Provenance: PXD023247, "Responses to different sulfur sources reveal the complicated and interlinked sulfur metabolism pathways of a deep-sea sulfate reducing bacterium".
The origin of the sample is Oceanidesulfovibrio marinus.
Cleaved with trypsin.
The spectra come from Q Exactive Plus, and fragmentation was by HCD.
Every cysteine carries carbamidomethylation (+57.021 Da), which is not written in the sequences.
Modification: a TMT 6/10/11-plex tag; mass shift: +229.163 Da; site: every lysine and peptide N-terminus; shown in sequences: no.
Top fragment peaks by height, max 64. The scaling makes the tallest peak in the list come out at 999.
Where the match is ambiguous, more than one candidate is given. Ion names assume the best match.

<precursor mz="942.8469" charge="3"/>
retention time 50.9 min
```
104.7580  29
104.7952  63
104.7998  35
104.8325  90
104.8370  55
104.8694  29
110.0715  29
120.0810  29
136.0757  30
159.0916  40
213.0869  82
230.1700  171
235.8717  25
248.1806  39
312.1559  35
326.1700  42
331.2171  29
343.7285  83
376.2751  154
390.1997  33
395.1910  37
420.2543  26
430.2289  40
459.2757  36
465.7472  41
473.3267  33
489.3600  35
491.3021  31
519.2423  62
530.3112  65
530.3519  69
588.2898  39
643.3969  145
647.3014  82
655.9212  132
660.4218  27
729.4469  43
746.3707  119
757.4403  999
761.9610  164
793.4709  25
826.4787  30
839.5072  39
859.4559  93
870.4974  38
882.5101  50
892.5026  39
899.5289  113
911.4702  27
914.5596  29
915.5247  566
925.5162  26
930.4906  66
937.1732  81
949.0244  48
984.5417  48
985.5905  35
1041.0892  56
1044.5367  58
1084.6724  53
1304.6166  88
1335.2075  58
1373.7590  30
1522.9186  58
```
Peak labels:
- y1, 376.2751
- y3, 530.3519
- y4^2, 343.7285
- y6, 914.5596
- y7, 985.5905
- y8, 1084.6724
- y10^2, 655.9212
- y12, 1522.9186
- y12^2, 761.9610
- y13^2, 826.4787
- y15^2, 949.0244
- y16^2, 984.5417
- y17^2, 1041.0892
- b1, 390.1997
- b2, 519.2423
- b3, 647.3014
- b4, 746.3707
- b5, 859.4559
- b6, 930.4906
- b7, 1044.5367
- b9, 1304.6166
- precursor-17^3, 937.1732
- internal-PDL, 326.1700
- intact tag, 230.1700
Putative IDs:
1) CEQVLANMEPDLLVAVERPGK, probability 0.99
Mods: only the fixed ones
Calculated mass: 2825.5185 Da
Explained intensity: 36%
Bonds covered: 16 of 20
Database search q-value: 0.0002
Measured neutral mass: 2825.519 Da
Stretches of unproven order: P10-D11, V16-E17, P19-G20